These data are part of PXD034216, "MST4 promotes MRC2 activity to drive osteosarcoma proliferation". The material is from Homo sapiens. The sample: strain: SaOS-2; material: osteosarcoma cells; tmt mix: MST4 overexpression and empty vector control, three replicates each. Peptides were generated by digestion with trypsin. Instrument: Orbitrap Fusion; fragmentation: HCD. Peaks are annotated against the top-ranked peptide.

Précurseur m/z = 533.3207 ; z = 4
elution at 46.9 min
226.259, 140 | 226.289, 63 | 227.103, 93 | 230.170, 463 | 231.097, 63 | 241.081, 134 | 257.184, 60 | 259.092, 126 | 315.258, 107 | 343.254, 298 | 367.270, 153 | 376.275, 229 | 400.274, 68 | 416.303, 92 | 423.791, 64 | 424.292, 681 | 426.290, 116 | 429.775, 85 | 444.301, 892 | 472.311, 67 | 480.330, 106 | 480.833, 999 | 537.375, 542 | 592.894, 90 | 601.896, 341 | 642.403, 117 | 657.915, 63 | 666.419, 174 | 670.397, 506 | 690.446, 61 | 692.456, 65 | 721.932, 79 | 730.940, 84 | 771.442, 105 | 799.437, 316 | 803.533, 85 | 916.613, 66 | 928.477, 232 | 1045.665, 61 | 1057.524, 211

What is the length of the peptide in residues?
It contains 12 residues.

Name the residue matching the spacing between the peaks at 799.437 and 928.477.
Spacing 129.040 -> glutamate (E), residue mass 129.043.

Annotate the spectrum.
y1 = 376.275 | y2^2+ = 367.270 | y3^2+ = 424.292 | y4^2+ = 480.833 | y5^2+ = 537.375 | y6^2+ = 601.896 | y7^2+ = 666.419 | y8^2+ = 730.940 | b1 = 343.254 | b2 = 444.301 | b4 = 670.397 | b5 = 799.437 | b6 = 928.477 | b7 = 1057.524 | y6-18^2+ = 592.894 | y8-18^2+ = 721.932 | b2-18 = 426.290 | a1 = 315.258 | a2 = 416.303 | a4 = 642.403 | a5 = 771.442 | internal PE = 227.103 | internal EE-28 = 231.097 | internal EE-18 = 241.081 | internal EE = 259.092 | tag ion = 230.170

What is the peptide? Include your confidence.
(+229.16)-LTPEEEEILNK(+229.16)K(+229.16)
How sure: near certain, 99%

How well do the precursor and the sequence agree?
With a calculated m/z of 533.3211, the error comes to -0.7 ppm.